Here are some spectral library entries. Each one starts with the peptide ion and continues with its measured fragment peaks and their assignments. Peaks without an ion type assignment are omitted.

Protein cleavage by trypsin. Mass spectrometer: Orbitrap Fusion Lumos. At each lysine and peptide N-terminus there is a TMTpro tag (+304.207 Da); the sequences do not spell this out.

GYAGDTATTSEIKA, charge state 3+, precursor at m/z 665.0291
217.082  87 (internal DT)
244.093  43 (internal AGD)
300.118  63 (internal TSE-H2O)
305.214  216 (tag ion)
318.128  41 (internal TSE)
362.236  40 (b(1))
522.357  999 (y(2))
525.299  315 (b(2))
596.336  424 (b(3))
635.441  484 (y(3))
653.359  267 (b(4))
675.439  70 (internal EIK)
746.472  51 (y(4)-H2O)
762.468  84 (internal SEIK)
764.483  143 (y(4))
768.384  830 (b(5))
851.420  198 (b(6)-H2O)
851.517  226 (y(5))
869.432  376 (b(6))
912.473  64 (a(7))
922.459  50 (b(7)-H2O)
940.468  464 (b(7))
952.561  79 (y(6))
1023.507  152 (b(8)-H2O)
1041.515  110 (b(8))
1053.611  46 (y(7))
Posterior probability: 0.99

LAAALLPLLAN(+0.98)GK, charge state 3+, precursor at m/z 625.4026
305.214  264 (tag ion)
418.298  153 (b(1))
451.320  942 (y(1))
508.342  349 (y(2))
560.370  239 (b(3))
623.370  478 (y(3))
631.408  928 (b(4))
694.404  601 (y(4))
744.493  999 (b(5))
807.487  232 (y(5))
857.576  635 (b(6))
Posterior probability: 0.99